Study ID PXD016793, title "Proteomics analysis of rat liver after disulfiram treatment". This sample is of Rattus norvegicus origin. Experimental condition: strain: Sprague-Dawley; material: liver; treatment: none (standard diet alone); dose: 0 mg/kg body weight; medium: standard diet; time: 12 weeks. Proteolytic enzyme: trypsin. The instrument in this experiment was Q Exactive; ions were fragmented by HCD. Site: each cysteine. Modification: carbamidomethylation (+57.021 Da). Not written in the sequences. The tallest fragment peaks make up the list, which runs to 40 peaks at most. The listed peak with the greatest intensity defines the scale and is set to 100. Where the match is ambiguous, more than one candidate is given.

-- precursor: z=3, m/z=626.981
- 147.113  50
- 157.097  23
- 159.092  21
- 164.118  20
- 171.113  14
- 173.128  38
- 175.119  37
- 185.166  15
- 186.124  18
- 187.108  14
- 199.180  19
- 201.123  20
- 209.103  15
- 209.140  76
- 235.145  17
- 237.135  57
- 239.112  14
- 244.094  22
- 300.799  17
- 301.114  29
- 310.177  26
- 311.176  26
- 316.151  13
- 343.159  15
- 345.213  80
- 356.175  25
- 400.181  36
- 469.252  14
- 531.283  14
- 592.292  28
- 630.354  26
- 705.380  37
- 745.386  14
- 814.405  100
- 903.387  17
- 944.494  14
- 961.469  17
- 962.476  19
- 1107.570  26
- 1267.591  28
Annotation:
y_1 +K	147.11
y_3 +PT	345.21
y_8	944.49
y_9 +Y	1107.57
y_10 +C	1267.59
b_2 +VG	157.10
b_4 +DQ	400.18
internal GDQ	301.11
internal DQV	343.16
Rank 1: VGDQVICYEENKVPTK
Confidence: 90%
Could also be: none
PTMs: only the fixed ones; Molecular formula: C81H131N21O28S; Monoisotopic mass: 1877.9193 Da; Matched intensity: 27%; Bond coverage: 7 of 15; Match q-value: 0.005; From protein: Translation initiation factor IF-2, mitochondrial (Mtif2, A0ABZ3NN93); Location: 708-723; Taxon: Rattus norvegicus